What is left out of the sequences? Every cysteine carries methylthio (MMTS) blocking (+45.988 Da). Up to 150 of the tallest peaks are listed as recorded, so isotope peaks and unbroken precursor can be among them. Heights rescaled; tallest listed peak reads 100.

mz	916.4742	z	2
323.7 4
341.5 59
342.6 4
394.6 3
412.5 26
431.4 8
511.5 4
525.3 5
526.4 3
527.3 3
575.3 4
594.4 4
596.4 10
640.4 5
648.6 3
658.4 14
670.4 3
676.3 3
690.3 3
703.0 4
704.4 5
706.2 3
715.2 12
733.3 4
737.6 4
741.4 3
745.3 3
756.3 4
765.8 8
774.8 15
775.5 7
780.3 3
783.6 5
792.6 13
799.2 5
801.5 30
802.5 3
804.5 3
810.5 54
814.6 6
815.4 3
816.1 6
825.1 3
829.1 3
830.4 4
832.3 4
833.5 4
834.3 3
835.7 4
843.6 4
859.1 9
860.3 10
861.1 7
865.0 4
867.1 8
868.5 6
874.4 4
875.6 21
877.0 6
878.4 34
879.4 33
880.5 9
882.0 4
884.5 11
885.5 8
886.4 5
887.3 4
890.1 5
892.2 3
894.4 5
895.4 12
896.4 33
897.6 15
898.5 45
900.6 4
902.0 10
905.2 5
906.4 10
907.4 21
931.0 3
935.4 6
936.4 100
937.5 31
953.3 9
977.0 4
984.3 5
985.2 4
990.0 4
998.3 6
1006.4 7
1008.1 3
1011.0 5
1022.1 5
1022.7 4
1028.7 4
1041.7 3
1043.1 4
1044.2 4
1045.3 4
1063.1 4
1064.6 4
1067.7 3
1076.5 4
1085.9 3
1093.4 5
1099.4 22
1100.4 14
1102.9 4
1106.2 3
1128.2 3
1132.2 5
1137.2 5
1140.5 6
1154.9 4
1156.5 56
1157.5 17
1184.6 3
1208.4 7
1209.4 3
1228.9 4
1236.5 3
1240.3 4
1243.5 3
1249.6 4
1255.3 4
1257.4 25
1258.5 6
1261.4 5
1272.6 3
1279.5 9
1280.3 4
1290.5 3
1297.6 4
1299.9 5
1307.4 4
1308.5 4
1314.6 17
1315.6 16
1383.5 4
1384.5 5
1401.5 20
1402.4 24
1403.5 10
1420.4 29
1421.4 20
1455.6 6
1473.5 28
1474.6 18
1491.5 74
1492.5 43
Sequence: VIAM[+15.9949]SGTGYGPWAIAPPK
Confidence: 99%
PTMs: oxidation on M4 | Formula: C85H130N20O23S | Monoisotopic mass: 1830.9338 Da | Mass error: +0.0 ppm | Backbone bonds with an ion: 14 of 17 | Precursor neutral mass: 1830.934 Da
Fragment annotation:
y5: 525.3
b6: 575.3
y6: 596.4
b7: 676.3
b8-18: 715.2
b8: 733.3
y15^2: 774.8
y16^2: 810.5
y17^2: 867.1
b9-18: 878.4
b9: 896.4
b9 M+1: 897.6
parent-18^2: 907.4
y9: 936.4
y9 M+1: 937.5
b10: 953.3
y10: 1099.4
y10 M+1: 1100.4
y11: 1156.5
y11 M+1: 1157.5
b12: 1236.5
y12: 1257.4
y12 M+1: 1258.5
a13: 1279.5
y13-17: 1297.6
b13: 1307.4
y13: 1314.6
y13 M+1: 1315.6
y14: 1401.5
b14-18: 1402.4
b14-18 M+1: 1403.5
b14: 1420.4
b14 M+1: 1421.4
b15-18: 1473.5
b15-18 M+1: 1474.6
b15: 1491.5
b15 M+1: 1492.5

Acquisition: Organism of origin: Bemisia tabaci. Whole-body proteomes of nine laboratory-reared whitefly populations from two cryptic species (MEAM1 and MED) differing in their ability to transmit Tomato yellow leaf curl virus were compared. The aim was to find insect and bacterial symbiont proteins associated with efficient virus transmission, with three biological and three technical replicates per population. Adults ground in liquid nitrogen, TCA-acetone precipitation, urea solubilisation, DTT reduction, MMTS blocking, trypsin digestion, SPE desalting; nanoLC C18 on LTQ Orbitrap Velos, top-10 DDA, triplicate injections with blanks. The sample: material: whole adult insects; medium: cotton seedlings. Enzymatic digestion was performed using trypsin. For these measurements the instrument was LTQ Orbitrap Velos. MS2 resolution: low (0.5 m/z tolerance).